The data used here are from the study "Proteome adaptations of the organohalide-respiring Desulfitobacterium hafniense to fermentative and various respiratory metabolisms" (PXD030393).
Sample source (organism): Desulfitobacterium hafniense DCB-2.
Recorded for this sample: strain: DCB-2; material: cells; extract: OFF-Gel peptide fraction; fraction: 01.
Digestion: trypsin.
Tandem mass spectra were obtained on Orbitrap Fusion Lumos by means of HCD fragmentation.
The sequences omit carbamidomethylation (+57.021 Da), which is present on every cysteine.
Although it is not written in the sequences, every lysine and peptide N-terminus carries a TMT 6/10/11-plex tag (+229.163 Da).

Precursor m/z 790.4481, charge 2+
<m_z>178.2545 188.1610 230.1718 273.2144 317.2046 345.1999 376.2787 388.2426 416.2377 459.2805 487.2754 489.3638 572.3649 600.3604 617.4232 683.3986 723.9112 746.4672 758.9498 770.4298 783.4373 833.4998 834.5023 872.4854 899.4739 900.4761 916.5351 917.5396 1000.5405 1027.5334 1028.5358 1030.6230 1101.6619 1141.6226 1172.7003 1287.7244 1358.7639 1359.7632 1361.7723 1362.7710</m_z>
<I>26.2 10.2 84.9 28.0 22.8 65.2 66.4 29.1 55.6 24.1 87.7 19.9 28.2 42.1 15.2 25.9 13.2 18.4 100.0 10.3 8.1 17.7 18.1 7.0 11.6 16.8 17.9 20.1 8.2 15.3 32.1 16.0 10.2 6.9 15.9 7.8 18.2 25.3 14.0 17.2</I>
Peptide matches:
#1 DAALM[Oxidation]SEQIK - 99%
Mods: oxidation on M5 | Elemental formula: C62[13C]8H120N14[15N]2O22S | Intensity explained: 65% | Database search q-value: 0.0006 | Measured neutral mass: 1578.882 Da
Identified fragments: intact tag 230.1718, a1 317.2046, b1 345.1999, y1 376.2787, a2 388.2426, b2 416.2377, a3 459.2805, b3 487.2754, y2 489.3638, a4 572.3649, b4 600.3604, y3 617.4232, b5-CH4SO 683.3986, y4 746.4672, b6-CH4SO 770.4298, y5 833.4998, y5 isotope 834.5023, b7-CH4SO 899.4739, y6-CH4SO 916.5351, y6-CH4SO isotope 917.5396, b8-CH4SO 1027.5334